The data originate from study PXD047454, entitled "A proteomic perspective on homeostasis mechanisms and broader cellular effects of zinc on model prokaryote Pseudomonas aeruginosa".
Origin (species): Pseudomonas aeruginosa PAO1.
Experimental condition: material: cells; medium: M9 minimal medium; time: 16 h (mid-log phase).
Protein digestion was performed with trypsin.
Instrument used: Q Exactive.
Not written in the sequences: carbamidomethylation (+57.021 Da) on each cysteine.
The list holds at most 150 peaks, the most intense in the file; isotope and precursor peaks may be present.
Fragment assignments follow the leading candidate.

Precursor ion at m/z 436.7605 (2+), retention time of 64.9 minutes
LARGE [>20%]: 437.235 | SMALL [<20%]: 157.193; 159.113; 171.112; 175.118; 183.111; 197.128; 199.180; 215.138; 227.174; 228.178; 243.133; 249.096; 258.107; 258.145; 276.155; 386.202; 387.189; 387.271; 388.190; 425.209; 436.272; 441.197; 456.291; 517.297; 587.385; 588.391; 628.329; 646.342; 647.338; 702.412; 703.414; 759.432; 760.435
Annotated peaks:
* 171.112 = b2
* 175.118 = y1
* 258.145 = a3
* 387.189 = b4
* 387.271 = y3
* 388.190 = b4 isotope
* 587.385 = y5
* 588.391 = y5 isotope
* 702.412 = y6
* 703.414 = y6 isotope
* 759.432 = y7
* 760.435 = y7 isotope
Leading candidate: IGDTVVIR - 90%
Modified residues: none | Elemental formula: C38H69N11O12 | Explained intensity: 23% | Backbone bonds with an ion: 6 of 7 | Source protein: DNA ligase (ligA, Q9I3I4) | Protein positions: 383-390 | Taxon: Pseudomonas aeruginosa | Order not fixed by the main ion series: V6-I7